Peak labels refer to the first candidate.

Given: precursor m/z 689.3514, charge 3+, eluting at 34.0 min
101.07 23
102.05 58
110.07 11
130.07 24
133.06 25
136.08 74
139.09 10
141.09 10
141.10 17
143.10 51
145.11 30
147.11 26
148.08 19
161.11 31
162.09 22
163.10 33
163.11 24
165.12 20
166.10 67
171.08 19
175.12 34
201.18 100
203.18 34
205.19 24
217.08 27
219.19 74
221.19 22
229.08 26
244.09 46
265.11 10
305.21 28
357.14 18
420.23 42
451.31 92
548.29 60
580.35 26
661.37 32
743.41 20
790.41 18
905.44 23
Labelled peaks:
101.07  imm Q
102.05  imm E
136.08  imm Y
305.21  intact tag
420.23  b1
451.31  y1
548.29  b2
580.35  y2
661.37  b3
743.41  y3
790.41  b4
905.44  b5
Putative IDs:
1. [iTRAQ8plex]-DQIEDTTSEYEK[iTRAQ8plex] (99%)
Modified residues: an iTRAQ 8-plex tag on the N-terminus and an iTRAQ 8-plex tag on K12
Calculated mass: 2065.0313 Da
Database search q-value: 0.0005
From protein: Heat shock protein 60A (Hsp60A, O02649)
Residues: 372-383
Organism: Drosophila melanogaster
Observed mass: 2065.032 Da
Residues whose order the peaks leave open: T6-E9

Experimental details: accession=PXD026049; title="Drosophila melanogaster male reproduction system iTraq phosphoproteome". The material is from Drosophila melanogaster. The study asks how Wolbachia (wMel) infection changes the phosphoproteome of the male reproductive system of Drosophila melanogaster, in relation to spermatogenesis. Male reproductive systems from Wolbachia-infected flies and uninfected (Wolbachia-free) flies were compared in three biological replicates each using iTRAQ labelling and phosphopeptide enrichment. Sample conditions: material: male reproductive system (testis, accessory gland, ejaculatory duct, ejaculatory bulb); extract: TiO2 phosphopeptide enrichment; mixed conditions: Wolbachia wMel-infected and uninfected males, 3 replicates each. The protease used was trypsin. Mass spectrometer Q Exactive HF, fragmentation HCD.